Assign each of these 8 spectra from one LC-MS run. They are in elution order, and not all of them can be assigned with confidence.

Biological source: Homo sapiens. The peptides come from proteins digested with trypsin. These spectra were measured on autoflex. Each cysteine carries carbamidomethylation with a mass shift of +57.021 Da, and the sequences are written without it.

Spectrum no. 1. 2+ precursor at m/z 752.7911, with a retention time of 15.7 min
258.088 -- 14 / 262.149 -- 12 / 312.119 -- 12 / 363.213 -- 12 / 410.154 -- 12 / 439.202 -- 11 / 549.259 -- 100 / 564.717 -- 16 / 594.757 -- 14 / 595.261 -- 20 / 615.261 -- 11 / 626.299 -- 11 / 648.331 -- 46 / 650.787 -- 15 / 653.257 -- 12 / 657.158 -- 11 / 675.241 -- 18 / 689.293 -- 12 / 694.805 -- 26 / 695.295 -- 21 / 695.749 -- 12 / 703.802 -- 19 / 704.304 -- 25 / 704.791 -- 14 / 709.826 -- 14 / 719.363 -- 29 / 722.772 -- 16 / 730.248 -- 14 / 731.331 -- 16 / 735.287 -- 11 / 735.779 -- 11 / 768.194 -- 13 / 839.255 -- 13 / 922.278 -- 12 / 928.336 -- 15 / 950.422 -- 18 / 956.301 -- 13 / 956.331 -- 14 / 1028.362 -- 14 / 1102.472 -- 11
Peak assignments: 262.149 = y2, 549.259 = y5, 648.331 = y6, 703.802 = parent-H3PO4++, 704.304 = parent-H3PO4++ isotope, 719.363 = y7
Sequence: AESSS(ph)DEAVADTSR
Assignment confidence: 0.45
Also possible: AESS(ph)SDEAVADTSR [0.25]; AES(ph)SSDEAVADTSR [0.20]
Positional isomers that this scan does not fully resolve.

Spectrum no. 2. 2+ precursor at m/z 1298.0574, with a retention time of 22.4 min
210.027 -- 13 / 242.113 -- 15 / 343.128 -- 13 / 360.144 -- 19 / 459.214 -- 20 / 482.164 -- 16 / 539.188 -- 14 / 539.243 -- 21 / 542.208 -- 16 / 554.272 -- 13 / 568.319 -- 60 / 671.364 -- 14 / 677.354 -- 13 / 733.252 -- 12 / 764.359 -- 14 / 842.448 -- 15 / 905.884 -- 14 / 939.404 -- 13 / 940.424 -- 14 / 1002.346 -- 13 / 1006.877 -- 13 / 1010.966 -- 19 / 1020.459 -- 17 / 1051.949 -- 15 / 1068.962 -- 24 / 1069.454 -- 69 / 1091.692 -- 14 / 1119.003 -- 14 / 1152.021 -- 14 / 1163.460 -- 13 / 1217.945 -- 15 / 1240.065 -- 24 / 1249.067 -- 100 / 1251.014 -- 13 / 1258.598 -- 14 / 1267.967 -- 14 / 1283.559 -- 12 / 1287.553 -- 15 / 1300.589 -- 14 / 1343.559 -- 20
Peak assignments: 242.113 = int PSG, 343.128 = b4-NH3, 360.144 = b4, 459.214 = b5, 539.243 = b6-NH3, 568.319 = y5, 939.404 = y16-H2O++, 1068.962 = y19++, 1249.067 = parent-H3PO4++
Sequence: SASNVPSGKSTDEEEEAQT(ph)PQAPR
Assignment confidence: 0.35
Also possible: SASNVPSGKS(ph)TDEEEEAQTPQAPR [0.10]; SASNVPSGKST(ph)DEEEEAQTPQAPR [0.05]; none of these [0.50]
Positional isomers that this scan does not fully resolve.

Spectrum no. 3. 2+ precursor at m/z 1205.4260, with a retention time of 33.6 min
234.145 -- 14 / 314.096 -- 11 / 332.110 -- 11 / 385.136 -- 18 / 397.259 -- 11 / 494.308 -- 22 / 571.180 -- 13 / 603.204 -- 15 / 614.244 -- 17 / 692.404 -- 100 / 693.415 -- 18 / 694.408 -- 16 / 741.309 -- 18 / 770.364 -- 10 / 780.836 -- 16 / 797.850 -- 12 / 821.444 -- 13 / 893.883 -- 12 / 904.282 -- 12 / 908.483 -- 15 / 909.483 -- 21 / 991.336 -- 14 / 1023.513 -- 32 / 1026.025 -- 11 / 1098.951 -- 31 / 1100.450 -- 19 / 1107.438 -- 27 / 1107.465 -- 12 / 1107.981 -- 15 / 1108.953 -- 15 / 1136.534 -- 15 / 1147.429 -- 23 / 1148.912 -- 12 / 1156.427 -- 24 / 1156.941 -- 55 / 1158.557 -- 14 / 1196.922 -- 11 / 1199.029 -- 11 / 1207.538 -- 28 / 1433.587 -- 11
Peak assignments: 314.096 = b3-H2O, 332.110 = b3, 385.136 = b4-H2O, 397.259 = y3, 494.308 = y4, 603.204 = b6-H2O, 692.404 = y6, 821.444 = y7, 908.483 = y8, 991.336 = b10-H3PO4, 1023.513 = y9, 1136.534 = y10-H2O, 1156.427 = parent-H3PO4++, 1196.922 = parent-NH3++
Sequence: ESDASMDS(ph)DAS(ph)MDSEPTPHLK
Assignment confidence: 0.40
Also possible: ESDAS(ph)MDSDAS(ph)MDSEPTPHLK [0.25]; ESDAS(ph)MDS(ph)DASMDSEPTPHLK [0.20]; none of these [0.15]
Positional isomers that this scan does not fully resolve.

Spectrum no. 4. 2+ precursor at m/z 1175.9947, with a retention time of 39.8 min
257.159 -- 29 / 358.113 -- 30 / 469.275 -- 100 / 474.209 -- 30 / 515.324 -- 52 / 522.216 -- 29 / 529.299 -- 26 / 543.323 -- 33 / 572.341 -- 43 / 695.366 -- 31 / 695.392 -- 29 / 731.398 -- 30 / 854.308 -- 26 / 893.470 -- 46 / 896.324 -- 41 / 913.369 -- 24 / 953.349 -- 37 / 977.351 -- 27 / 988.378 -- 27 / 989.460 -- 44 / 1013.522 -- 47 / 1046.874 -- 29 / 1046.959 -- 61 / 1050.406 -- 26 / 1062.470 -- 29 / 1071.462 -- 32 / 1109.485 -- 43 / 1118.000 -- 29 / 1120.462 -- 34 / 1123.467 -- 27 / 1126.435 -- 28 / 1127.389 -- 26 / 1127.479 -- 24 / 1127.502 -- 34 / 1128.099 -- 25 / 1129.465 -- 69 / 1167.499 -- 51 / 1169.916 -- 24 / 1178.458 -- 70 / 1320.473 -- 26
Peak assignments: 257.159 = y2-H2O, 469.275 = y4, 695.366 = y6, 893.470 = y8, 896.324 = b7, 953.349 = b8, 1050.406 = b9, 1129.465 = b10-H2O
Sequence: FDLDEEM(ox)GPPGSS(ph)PTPEPPQK
Assignment confidence: 0.75
Also possible: FDLDEEM(ox)GPPGS(ph)SPTPEPPQK [0.15]
Positional isomers that this scan does not fully resolve.

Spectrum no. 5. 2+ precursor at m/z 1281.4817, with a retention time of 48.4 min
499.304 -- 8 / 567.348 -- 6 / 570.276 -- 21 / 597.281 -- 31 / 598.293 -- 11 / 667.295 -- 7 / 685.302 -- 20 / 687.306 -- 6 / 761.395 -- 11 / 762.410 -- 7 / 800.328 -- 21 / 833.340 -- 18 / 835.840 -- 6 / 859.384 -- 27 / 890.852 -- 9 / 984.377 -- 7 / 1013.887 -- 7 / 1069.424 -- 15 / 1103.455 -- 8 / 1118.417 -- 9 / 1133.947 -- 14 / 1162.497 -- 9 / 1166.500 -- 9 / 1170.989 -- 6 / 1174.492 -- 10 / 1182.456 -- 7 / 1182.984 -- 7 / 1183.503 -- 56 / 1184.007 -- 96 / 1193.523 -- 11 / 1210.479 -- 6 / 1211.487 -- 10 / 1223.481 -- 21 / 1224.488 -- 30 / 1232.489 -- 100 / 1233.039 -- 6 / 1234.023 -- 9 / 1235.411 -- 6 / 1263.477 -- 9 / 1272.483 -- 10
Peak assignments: 499.304 = y4-H3PO4, 570.276 = b5, 597.281 = y4, 667.295 = b6-H2O, 685.302 = b6, 761.395 = y6-H3PO4, 800.328 = b7, 859.384 = y6, 984.377 = b9-H3PO4, 1103.455 = y8, 1182.456 = y18++, 1232.489 = parent-H3PO4++, 1272.483 = parent-H2O++
Sequence: TPEELDDS(ph)DFETEDFDVRS(ph)R
Assignment confidence: 0.80
Also possible: TPEELDDSDFET(ph)EDFDVRS(ph)R [0.10]
Positional isomers that this scan does not fully resolve.

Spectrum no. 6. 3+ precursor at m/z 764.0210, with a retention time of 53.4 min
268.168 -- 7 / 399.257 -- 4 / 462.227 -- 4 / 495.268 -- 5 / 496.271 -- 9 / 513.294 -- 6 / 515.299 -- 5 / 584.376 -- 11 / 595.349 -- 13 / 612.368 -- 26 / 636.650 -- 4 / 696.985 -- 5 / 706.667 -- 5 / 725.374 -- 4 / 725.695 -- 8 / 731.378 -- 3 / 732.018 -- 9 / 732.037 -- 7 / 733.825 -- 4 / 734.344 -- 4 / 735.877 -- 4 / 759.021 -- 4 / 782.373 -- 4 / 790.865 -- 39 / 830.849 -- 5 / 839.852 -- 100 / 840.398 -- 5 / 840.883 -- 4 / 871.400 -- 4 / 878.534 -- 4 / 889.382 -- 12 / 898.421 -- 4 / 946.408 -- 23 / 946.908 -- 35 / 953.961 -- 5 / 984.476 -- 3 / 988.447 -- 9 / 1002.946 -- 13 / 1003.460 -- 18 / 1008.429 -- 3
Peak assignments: 268.168 = b3-H2O, 399.257 = b4, 462.227 = y4, 496.271 = b5-NH3, 513.294 = b5, 584.376 = a6, 595.349 = b6-NH3, 612.368 = b6, 733.825 = y13++, 734.344 = y7, 790.865 = y15-H3PO4++, 830.849 = y15-H2O++, 839.852 = y15++, 840.398 = y16-H3PO4++, 871.400 = y8, 889.382 = y16++, 946.408 = y17++, 946.908 = y17++ isotope, 953.961 = y18-H3PO4++, 984.476 = y9, 1002.946 = y18++
Sequence: ATLLNVPDLSDS(ph)IHSANASER
Assignment confidence: 0.50
Also possible: ATLLNVPDLS(ph)DSIHSANASER [0.35]
Positional isomers that this scan does not fully resolve.

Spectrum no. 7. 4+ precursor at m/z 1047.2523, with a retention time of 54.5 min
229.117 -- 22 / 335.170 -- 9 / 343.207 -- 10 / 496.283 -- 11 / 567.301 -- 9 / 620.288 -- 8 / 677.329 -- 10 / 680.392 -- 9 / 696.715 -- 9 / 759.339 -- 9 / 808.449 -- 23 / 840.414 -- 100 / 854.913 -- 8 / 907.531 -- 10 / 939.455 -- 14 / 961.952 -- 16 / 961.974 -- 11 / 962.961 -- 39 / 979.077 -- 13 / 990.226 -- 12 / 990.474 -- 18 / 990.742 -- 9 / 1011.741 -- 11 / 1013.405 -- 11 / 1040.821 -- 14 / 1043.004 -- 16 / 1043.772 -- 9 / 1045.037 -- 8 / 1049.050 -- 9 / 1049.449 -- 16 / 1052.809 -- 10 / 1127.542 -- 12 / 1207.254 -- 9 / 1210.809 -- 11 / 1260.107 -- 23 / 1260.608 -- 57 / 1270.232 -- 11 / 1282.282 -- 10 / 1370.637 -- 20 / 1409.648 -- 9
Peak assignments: 229.117 = b2, 496.283 = b5, 567.301 = b6, 680.392 = b7, 759.339 = y6-NH3, 808.449 = b8, 840.414 = y24+++, 907.531 = b9, 939.455 = y27+++, 961.952 = y37++++, 990.226 = y38++++, 990.474 = y38++++ isotope, 1043.004 = parent-NH3++++, 1207.254 = y34+++, 1260.107 = y24++, 1260.608 = y24++ isotope, 1282.282 = y37+++, 1370.637 = b13
Sequence: EVLPGALQVCSSEPAEPPGTPPASHSHLDAAPLPTVVY(ph)SK
Assignment confidence: 0.35
Also possible: EVLPGALQVCSSEPAEPPGT(ph)PPASHSHLDAAPLPTVVYSK [0.10]; none of these [0.55]
Positional isomers that this scan does not fully resolve.

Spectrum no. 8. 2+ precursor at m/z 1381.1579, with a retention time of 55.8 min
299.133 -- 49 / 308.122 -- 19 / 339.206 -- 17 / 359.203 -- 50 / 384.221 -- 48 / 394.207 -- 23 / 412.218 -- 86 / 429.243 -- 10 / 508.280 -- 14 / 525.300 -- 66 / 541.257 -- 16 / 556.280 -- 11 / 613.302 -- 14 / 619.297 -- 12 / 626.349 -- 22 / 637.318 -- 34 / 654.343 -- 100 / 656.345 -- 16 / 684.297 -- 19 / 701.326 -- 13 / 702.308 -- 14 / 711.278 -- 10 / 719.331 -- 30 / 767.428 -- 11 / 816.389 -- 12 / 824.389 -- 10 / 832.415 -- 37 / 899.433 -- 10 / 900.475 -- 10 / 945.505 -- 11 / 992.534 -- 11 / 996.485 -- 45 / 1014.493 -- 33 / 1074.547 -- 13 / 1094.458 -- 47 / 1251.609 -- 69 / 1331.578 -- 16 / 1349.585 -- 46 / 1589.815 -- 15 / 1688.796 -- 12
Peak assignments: 299.133 = int PSN, 308.122 = b3, 359.203 = y3, 412.218 = int IPSN, 525.300 = int PSNIL, 556.280 = y5-H3PO4, 613.302 = y6-H3PO4, 654.343 = int PSNILE, 701.326 = b7-H2O, 702.308 = b7-NH3, 711.278 = y6, 719.331 = b7, 832.415 = b8, 899.433 = y9-H3PO4, 945.505 = b9, 996.485 = y10-H3PO4, 1074.547 = b10, 1094.458 = y10, 1251.609 = y13-H3PO4, 1331.578 = y13-H2O, 1349.585 = y13, 1589.815 = y16-H3PO4
Sequence: SGYIPSNILEPLQPGTPGTQGQS(ph)PSR
Assignment confidence: 0.90